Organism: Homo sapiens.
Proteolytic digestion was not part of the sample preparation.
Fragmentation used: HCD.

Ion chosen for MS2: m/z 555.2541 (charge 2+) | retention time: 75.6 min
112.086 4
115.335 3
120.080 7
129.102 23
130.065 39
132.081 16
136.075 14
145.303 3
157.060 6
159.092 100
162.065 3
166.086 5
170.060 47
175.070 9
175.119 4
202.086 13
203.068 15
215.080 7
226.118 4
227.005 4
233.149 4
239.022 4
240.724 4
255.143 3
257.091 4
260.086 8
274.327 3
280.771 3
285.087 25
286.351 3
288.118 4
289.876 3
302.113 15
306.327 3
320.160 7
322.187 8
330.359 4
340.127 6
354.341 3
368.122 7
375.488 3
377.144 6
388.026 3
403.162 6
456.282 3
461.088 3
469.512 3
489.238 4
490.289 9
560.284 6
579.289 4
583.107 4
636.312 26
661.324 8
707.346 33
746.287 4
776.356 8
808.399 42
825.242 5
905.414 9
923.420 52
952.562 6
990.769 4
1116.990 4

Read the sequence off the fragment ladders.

Given a precursor m/z of 555.2541 and a charge of 2+, the neutral mass equals 1108.494 Da.

From the C-terminus, the y series, with water plus one proton (19.018) as its origin:
y1 166.086: +147.068 = F
y2 322.187: +156.101 = R
y4 579.289: +257.102 = possibly A + W, or E + Q
y5 636.312: +57.023 = G
y6 707.346: +71.034 = A
y7 808.399: +101.053 = T
y8 923.420: +115.021 = D
Delta mass, final y ion to intact peptide (MH+): 186.08 = W

From the N-terminus, the b series, with one proton (1.007) as its origin:
b2 302.113: +301.106 = possibly D + W
b3 403.162: +101.049 = T

The steps fix WDTAG(257.102 Da)RF, where a mass stands for residues that they leave open.

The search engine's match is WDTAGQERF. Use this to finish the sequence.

The gap of 257.102 is QE, calculated 257.101.
Its calculated mass is 1108.494 Da, and the precursor gives 1108.494.

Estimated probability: 99%
Peak assignments: 112.086 imm R-NH3; 120.080 imm F; 159.092 imm W; 166.086 y1; 288.118 internal DTA; 302.113 b2; 322.187 y2; 403.162 b3; 579.289 y4; 636.312 y5; 707.346 y6; 808.399 y7; 905.414 y8-H2O; 923.420 y8